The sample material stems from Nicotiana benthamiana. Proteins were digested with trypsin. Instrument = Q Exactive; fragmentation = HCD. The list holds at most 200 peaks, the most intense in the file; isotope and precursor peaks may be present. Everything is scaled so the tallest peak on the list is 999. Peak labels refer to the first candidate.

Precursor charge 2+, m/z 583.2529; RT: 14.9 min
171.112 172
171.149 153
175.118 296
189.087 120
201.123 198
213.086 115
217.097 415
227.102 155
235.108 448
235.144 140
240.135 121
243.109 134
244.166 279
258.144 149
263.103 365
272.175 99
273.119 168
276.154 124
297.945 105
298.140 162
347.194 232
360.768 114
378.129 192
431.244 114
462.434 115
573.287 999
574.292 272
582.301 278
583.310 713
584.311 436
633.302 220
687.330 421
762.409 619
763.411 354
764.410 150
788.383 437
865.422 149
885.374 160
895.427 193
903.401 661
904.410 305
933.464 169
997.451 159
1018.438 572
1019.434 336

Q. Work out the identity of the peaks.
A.
276.154,y2
347.194,y3
573.287,y5
687.330,y6
788.383,y7
903.401,y8
1018.438,y9
263.103,b2
378.129,b3
258.144,y2-H2O
235.108,a2
227.102,int. PE
298.140,int. PEA
574.292,y5 M+1
904.410,y8 M+1
1019.434,y9 M+1

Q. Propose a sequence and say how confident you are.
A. FDDTNPEAEK [high, 99%]